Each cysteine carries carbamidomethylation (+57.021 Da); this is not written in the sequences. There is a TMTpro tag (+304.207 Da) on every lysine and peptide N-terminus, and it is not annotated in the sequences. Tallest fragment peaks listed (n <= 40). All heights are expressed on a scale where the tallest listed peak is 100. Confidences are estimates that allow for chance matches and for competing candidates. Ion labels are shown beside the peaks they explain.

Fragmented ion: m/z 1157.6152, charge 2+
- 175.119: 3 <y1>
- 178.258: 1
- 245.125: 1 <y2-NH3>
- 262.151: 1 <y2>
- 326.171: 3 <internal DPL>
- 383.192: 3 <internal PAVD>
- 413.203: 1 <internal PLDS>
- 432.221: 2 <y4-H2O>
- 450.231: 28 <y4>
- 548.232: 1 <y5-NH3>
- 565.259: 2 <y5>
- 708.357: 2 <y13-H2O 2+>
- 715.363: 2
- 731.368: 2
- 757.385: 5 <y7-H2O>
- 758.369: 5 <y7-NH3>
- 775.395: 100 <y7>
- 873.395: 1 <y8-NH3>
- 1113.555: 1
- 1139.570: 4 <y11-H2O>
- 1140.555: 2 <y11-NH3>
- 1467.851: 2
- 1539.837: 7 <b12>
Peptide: AIAELGIYPAVDPLDSTSR + a sodium ion in place of a proton (+21.982 Da) (site open)
Estimated probability: 0.40
Observed mass: 2313.216 Da

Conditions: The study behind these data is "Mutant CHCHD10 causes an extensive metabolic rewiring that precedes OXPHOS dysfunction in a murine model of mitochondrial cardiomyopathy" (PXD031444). The biological source of the sample is Mus musculus. The sample: material: heart. Enzyme: trypsin. Data were collected with HCD fragmentation on Orbitrap Fusion Lumos.